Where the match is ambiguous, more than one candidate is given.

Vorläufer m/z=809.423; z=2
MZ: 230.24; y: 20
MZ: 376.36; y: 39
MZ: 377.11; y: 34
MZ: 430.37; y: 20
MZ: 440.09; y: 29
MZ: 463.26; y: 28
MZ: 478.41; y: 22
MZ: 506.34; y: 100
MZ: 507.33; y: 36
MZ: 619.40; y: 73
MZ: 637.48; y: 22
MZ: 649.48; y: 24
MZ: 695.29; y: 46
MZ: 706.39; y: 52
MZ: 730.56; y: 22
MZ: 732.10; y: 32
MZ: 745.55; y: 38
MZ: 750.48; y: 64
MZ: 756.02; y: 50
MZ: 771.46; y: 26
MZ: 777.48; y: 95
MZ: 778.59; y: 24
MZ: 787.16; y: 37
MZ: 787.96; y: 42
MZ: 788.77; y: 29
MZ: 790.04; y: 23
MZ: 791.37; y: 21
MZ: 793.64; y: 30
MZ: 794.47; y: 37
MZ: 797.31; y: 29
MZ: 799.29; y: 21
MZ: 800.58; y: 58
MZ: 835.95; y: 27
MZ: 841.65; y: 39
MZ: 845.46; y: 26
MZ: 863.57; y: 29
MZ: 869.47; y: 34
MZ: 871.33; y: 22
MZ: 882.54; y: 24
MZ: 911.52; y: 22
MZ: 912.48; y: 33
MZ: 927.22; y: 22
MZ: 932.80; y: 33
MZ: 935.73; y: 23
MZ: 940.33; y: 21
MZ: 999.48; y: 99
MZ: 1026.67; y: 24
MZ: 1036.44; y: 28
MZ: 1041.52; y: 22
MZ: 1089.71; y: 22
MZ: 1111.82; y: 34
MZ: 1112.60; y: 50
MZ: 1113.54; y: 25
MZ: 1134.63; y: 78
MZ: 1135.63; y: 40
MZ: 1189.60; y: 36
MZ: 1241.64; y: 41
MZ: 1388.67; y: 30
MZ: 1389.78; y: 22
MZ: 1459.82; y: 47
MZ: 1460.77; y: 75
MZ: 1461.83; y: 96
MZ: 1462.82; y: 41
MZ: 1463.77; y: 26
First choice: (tmt)-FELSGC(cam)TSMK(tmt) [high, 99%]
PTMs: a TMT 6/10/11-plex tag on the N-terminus, carbamidomethylation on C6 and a TMT 6/10/11-plex tag on K10
Elemental formula: C64[13C]8H118N14[15N]2O21S2
Calculated monoisotopic mass: 1616.8308 Da
Share of listed intensity explained: 26%
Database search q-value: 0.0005
Source protein: CCN family member 2 (CCN2, P29279)
Location: 268-277
Species: Homo sapiens
Ion assignments: 506.34 b2, 999.48 y7, 619.40 b3, 800.58 precursor-H2O²⁺, 706.39 b4, 1112.60 y8, 695.29 y4, 1241.64 y9, 376.36 y1, 912.48 y6, 1113.54 y8 13C, 478.41 a2

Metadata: Sample: Homo sapiens. The peptides come from proteins digested with trypsin. Mass spectrometer Orbitrap Fusion, fragmentation CID. Expect fragment mass errors of up to 0.5 m/z.